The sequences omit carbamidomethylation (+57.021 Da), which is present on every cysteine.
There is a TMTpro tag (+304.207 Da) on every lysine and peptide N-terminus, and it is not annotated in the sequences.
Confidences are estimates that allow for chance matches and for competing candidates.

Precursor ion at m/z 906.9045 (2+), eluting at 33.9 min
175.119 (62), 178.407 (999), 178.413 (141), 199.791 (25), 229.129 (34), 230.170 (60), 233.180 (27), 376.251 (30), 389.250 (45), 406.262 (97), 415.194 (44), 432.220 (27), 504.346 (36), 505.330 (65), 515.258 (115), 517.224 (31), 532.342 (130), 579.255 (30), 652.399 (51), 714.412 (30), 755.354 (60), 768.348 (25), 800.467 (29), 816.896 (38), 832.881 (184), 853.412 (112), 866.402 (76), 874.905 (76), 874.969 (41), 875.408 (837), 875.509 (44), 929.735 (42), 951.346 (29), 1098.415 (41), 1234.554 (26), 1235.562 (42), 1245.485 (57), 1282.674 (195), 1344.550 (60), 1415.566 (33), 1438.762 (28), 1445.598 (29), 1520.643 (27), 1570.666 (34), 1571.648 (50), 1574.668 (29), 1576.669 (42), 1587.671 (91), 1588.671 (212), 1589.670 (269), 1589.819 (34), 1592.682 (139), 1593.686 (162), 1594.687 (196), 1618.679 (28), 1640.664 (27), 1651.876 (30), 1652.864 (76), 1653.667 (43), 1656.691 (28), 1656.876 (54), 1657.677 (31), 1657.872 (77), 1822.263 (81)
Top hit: TVFFCCDM(ox)QER
P(correct): 75%
Neutral mass: 1811.794 Da
Matched peaks: {"515.26": "y4-64", "406.26": "b1", "874.91": "prec-64^2+", "505.33": "b2", "175.12": "y1", "652.40": "b3", "415.19": "y3-17", "579.26": "y4", "432.22": "y3", "1234.55": "b7"}

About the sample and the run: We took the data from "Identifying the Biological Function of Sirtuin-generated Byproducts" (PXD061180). The sample under study is from Homo sapiens. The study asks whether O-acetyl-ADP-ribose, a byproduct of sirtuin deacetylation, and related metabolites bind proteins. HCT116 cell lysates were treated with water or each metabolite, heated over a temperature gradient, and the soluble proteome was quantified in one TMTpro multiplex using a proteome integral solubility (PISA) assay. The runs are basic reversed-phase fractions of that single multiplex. Experimental condition: strain: HCT116; material: cell lysate; extract: soluble fraction after 48-58 °C heat gradient; multiplexed treatments: water control, O-acetyl-ADP-ribose, ADP-ribose, nicotinamide, NAD, AMP (1 mM each). Protease: trypsin. The instrument in this experiment was Orbitrap Fusion Lumos; ions were fragmented by HCD.